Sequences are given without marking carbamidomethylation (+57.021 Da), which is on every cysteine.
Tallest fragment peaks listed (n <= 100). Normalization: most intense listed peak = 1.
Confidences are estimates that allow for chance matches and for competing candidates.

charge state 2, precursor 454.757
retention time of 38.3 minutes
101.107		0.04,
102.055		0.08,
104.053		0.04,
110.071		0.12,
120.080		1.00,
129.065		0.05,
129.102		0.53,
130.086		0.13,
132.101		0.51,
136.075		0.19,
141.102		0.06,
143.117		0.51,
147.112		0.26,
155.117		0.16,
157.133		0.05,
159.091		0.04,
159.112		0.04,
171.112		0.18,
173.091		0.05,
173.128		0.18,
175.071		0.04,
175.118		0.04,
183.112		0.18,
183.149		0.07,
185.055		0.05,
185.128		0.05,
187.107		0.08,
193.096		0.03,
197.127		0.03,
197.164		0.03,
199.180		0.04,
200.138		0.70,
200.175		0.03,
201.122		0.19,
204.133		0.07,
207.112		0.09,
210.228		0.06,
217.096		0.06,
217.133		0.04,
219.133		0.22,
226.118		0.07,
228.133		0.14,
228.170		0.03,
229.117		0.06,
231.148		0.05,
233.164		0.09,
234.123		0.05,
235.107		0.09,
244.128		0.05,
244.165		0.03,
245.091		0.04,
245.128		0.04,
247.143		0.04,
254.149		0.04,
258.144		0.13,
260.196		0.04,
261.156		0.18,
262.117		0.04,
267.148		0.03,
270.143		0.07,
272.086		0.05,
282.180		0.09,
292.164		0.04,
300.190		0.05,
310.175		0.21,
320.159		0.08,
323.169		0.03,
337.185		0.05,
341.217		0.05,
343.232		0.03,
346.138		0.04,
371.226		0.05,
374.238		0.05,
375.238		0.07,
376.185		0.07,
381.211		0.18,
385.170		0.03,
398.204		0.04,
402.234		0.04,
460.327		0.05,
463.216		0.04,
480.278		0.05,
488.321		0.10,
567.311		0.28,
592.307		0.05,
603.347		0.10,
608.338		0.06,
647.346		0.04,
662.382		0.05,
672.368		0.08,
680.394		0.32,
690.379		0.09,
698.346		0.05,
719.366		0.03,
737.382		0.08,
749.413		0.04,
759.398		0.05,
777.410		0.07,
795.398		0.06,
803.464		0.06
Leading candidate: KVFIDSSI
Estimated confidence: high
Next best: nothing close
Molecular formula: C42H69N9O13
Theoretical neutral mass: 907.5015 Da
Backbone bonds with an ion: 6 of 7
Protein: Acidic mammalian chitinase-like (LOC116307680, A0A6P8J1N3)
Residues the ladder does not order: K1-V2
What each peak is: 120.080 [imm(F)]; 132.101 [y1]; 219.133 [y2]; 201.122 [y2-H2O]; 488.321 [b4]; 603.347 [b5]; 690.379 [b6]; 672.368 [b6-H2O]; 376.185 [int. FID]; 777.410 [b7]; 375.238 [b3]; 759.398 [b7-H2O]; 460.327 [a4]; 662.382 [a6]; 749.413 [a7]; 463.216 [int. FIDS]; 101.107 [a1]; 228.170 [b2]; 200.175 [a2]

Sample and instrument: Biological source: Actinia fragacea. The sample: extract: SDT buffer protein extract, trypsin digest. Protein digestion was performed with trypsin. Fragmentation: HCD; instrument: Q Exactive HF.